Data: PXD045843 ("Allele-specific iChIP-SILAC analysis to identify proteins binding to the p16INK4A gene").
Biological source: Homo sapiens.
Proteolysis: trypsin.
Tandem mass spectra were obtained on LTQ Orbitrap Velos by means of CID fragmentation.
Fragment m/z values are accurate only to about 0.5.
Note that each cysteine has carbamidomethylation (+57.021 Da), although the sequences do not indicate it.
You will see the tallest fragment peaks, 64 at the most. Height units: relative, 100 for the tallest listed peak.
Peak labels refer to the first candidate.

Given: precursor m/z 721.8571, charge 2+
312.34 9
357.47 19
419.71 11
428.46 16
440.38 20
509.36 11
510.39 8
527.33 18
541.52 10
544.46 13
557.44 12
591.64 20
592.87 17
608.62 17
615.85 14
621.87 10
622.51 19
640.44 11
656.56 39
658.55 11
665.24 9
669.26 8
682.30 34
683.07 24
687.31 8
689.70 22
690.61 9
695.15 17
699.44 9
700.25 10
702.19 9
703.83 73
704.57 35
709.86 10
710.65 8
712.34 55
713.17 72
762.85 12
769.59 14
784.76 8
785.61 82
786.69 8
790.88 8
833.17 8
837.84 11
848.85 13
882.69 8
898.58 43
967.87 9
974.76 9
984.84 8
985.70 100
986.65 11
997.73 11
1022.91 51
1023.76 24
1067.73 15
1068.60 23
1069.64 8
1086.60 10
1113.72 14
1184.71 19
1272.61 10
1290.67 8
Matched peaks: 357.47 (y(3)) | 428.46 (y(4)) | 541.52 (y(5)) | 656.56 (y(6)) | 785.61 (y(7)) | 898.58 (y(8)) | 985.70 (y(9)) | 1113.72 (y(10)) | 557.44 (y(10)^2) | 1184.71 (y(11)) | 658.55 (b(6)) | 1086.60 (b(10)) | 1290.67 (b(12)) | 312.34 (b(3)-18) | 440.38 (b(4)-18) | 527.33 (b(5)-18) | 640.44 (b(6)-18) | 769.59 (b(7)-18) | 1068.60 (b(10)-18) | 713.17 (precursor-18^2) | 786.69 (y(7) isotope) | 986.65 (y(9) isotope)
Match: EEAQSLEDLAGFK(+6.02)
Certainty: very strong, 99%
Formula: C56[13C]6H97N15O24 | Theoretical neutral mass: 1441.7032 Da | Explained intensity: 45% | Protein match: Proliferation marker protein Ki-67 (MKI67, P46013) | Protein's organism: Homo sapiens | Neutral mass: 1441.700 Da